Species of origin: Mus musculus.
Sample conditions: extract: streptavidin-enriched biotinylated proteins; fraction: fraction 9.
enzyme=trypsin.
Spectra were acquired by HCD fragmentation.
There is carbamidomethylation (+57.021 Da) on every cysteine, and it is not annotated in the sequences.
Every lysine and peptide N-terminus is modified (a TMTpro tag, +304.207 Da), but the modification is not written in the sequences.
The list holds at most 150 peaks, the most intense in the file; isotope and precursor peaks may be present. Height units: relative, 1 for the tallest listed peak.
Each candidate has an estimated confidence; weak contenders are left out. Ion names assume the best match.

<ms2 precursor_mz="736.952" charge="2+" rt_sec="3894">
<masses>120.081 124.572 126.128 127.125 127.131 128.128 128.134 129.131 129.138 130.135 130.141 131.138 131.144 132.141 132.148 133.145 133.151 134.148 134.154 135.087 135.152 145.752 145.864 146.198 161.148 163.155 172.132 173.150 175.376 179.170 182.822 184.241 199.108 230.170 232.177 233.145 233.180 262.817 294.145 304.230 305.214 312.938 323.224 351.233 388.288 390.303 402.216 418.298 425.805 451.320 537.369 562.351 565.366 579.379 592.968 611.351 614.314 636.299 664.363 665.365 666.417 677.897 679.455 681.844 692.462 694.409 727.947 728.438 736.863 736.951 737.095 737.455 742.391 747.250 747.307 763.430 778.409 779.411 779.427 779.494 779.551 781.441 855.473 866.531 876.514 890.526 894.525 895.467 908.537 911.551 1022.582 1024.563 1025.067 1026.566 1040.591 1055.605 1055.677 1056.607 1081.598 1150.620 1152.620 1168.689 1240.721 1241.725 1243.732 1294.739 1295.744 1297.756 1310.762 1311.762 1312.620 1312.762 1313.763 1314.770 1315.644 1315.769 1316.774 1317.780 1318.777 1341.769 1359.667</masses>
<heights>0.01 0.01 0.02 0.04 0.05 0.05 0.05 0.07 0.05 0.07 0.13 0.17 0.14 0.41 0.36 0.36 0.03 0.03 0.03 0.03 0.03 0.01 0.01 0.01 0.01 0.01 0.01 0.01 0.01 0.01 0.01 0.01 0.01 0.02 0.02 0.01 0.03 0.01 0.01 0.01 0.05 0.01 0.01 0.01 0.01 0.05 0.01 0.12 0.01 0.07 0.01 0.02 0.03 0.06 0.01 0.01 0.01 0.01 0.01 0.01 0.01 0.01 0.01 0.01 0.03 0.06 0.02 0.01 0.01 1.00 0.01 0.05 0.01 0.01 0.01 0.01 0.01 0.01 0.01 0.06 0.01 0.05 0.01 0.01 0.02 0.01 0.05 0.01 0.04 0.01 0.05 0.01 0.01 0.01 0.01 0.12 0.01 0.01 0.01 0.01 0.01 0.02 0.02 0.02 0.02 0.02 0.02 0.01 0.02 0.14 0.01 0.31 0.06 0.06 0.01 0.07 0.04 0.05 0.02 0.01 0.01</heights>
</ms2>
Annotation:
451.320  y1
579.379  y2
692.462  y3
779.494  y4
908.537  y5
1055.605  y6
418.298  b1
565.366  b2
694.409  b3
781.441  b4
894.525  b5
1022.582  b6
562.351  y2-NH3
890.526  y5-H2O
763.430  b4-H2O
876.514  b5-H2O
390.303  a1
537.369  a2
666.417  a3
866.531  a5
727.947  precursor-H2O^2
728.438  precursor-NH3^2
736.951  precursor^2
120.081  imm F
305.214  whole tag
126.128  tag reporter
127.125  tag reporter
127.131  tag reporter
128.128  tag reporter
128.134  tag reporter
129.131  tag reporter
129.138  tag reporter
130.135  tag reporter
130.141  tag reporter
131.138  tag reporter
131.144  tag reporter
132.141  tag reporter
132.148  tag reporter
133.145  tag reporter
133.151  tag reporter
134.148  tag reporter
134.154  tag reporter
135.152  tag reporter
737.455  precursor^2 iso1
1056.607  y6 iso1
Shortlist:
1. IFESIQK (prob. 98%)
Mods: only the fixed ones
Molecular formula: C56[13C]14H115N11[15N]4O18
Matched intensity: 76%
Bonds covered: 6 of 6
Residues whose order the peaks leave open: none